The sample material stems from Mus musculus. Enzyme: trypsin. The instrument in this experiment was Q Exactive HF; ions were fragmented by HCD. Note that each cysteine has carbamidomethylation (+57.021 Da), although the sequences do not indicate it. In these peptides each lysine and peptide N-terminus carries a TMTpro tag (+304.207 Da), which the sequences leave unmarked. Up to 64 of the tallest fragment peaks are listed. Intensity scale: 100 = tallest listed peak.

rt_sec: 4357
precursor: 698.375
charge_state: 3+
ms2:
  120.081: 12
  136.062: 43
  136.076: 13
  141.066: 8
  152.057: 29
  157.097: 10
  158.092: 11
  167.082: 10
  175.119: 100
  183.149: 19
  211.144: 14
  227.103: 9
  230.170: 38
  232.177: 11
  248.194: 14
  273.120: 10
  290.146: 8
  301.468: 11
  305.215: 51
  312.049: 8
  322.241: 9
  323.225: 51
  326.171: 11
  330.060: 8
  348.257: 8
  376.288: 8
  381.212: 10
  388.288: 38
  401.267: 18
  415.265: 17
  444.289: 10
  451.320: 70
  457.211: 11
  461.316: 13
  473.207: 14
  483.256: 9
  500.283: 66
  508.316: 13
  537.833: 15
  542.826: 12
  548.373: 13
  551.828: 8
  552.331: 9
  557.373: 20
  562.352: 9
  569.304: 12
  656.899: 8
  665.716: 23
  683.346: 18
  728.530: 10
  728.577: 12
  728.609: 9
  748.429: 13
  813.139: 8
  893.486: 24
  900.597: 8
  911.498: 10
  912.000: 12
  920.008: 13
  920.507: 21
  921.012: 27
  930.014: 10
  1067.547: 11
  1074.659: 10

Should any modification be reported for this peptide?
Yes, it is modified: phosphorylation on S12.

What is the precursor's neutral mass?
First m/z − 1.00728, then × 3: 2092.103 Da.

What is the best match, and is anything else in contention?
RIPSAVSSPLNS[+79.9663]PLDR
Confidence in the match: confident

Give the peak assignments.
175.119  y1
290.146  y2
500.283  y4
461.316  b1
415.265  b5²⁺
508.316  b7²⁺
551.828  b8²⁺
656.899  b10²⁺
158.092  y1-NH3
273.120  y2-NH3
483.256  y4-NH3
569.304  y5-H3PO4
683.346  y6-H3PO4
893.486  y8-H3PO4
1067.547  y10-H3PO4
557.373  b2-NH3
542.826  b8-H2O²⁺
748.429  b12-H3PO4²⁺
665.716  precursor-H3PO4³⁺
326.171  internal-PLD
305.215  whole tag
552.331  b8²⁺ iso1

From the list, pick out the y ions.
y1, y2 and y4.

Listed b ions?
b1, b5, b7, b8 and b10.

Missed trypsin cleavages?
Yes; the enzyme missed 1, after R1.

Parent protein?
Nuclear pore complex protein Nup153 (Nup153, E9Q3G8), residues 328 to 343.